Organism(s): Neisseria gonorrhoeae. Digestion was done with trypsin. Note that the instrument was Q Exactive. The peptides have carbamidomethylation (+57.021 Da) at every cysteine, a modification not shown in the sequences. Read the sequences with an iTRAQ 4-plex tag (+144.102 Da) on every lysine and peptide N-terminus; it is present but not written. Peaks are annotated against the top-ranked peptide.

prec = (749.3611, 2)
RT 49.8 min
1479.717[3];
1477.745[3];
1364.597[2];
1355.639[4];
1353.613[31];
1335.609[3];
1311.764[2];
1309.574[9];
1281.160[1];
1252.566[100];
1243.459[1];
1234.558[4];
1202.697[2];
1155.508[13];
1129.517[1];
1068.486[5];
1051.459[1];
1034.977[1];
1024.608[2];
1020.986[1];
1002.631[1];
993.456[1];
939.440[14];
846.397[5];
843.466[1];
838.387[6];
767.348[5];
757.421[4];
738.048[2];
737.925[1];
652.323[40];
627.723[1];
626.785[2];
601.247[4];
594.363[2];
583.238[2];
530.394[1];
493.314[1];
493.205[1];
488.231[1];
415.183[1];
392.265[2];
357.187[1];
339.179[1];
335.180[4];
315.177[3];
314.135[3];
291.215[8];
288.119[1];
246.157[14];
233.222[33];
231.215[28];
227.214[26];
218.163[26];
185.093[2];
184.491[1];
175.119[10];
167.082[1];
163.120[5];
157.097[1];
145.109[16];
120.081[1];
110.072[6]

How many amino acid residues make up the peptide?
12 residues long.

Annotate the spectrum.
120.08: Imm-F; 145.11: whole tag; 157.10: PS-CO internal; 167.08: PS-H2O internal; 175.12: y1; 185.09: PS internal; 218.16: a1; 246.16: b1; 288.12: TAD internal; 314.14: PSE internal; 357.19: y3-NH3; 415.18: PSET internal; 488.23: y4-NH3; 601.25: PSETAD internal; 626.79: y11(2+); 652.32: y5; 767.35: y6; 838.39: y7; 846.40: b7; 939.44: y8; 993.46: b8; 1051.46: y9-NH3; 1068.49: y9; 1155.51: y10; 1234.56: b10-H2O; 1252.57: b10

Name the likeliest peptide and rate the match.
{"TPSETADFMQAR": "near certain, 99%"}

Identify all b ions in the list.
b1, b7, b8 and b10.